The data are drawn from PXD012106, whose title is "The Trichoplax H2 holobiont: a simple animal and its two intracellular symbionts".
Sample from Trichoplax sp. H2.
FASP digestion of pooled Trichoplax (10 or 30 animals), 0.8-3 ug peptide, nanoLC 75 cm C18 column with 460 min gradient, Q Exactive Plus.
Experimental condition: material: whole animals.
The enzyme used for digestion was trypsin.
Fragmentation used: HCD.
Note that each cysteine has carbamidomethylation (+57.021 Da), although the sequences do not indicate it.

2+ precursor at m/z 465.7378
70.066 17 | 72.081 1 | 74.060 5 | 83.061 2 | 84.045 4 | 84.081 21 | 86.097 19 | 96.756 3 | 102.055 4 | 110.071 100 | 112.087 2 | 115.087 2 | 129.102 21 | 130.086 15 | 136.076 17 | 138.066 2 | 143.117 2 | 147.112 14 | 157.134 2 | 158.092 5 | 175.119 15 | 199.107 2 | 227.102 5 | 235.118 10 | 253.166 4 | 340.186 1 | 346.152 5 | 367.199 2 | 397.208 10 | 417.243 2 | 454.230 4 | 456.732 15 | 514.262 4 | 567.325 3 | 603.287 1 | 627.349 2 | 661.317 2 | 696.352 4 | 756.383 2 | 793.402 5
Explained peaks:
y1 +K 147.112
y3 +GY 367.199
y4 +S 454.230
y5 +L 567.325
y6 +E 696.352
y7 +P 793.402
y7(2+) 397.208
b2 +HP 235.118
y1-H2O 129.102
y1-NH3 130.086
b3-H2O 346.152
b6-H2O 603.287
parent-H2O(2+) 456.732
internal PE-CO 199.107
internal PE 227.102
internal PEL 340.186
imm. P 70.066
imm. E-H2O 84.045
imm. K-NH3 84.081
imm. L/I 86.097
imm. E 102.055
imm. H 110.071
imm. Y 136.076
First choice: HPELSGYK (high)
Molecular formula: C42H63N11O13; Monoisotopic mass: 929.4607 Da; Precursor error: +0.4 ppm; Share of listed intensity explained: 84%; Residues the ladder does not order: G6-Y7